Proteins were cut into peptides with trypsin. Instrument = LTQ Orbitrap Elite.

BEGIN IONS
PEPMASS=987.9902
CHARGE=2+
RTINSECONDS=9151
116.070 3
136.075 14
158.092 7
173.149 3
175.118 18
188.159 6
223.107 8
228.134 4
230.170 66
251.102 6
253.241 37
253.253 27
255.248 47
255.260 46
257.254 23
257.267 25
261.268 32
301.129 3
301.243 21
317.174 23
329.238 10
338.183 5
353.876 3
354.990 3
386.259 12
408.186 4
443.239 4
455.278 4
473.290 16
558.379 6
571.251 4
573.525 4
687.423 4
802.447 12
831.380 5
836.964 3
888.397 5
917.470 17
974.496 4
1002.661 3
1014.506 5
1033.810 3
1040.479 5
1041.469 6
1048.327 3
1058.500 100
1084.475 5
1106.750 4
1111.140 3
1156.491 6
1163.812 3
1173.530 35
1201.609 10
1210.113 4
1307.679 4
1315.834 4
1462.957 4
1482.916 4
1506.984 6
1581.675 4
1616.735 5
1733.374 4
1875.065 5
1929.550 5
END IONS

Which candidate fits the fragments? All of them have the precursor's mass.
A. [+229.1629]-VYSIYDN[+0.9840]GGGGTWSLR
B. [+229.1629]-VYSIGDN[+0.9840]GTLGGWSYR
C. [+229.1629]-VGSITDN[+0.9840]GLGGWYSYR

C, which is [+229.1629]-VGSITDN[+0.9840]GLGGWYSYR. Matches (b and y ions) = 2 for A, 4 for B and 13 for C.

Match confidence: almost certain
Peak identities: imm(Y) 136.075, y1-17 158.092, y1 175.118, int. YS-28 223.107, int. GLG 228.134, intact tag 230.170, int. YS 251.102, int. GGW 301.129, a1 301.243, b1 329.238, y2 338.183, b2 386.259, y3-17 408.186, b3-18 455.278, b3 473.290, y4-17 571.251, b5 687.423, b6 802.447, y6 831.380, y7 888.397, b7 917.470, b8 974.496, y9-17 1041.469, y9 1058.500, y10 1173.530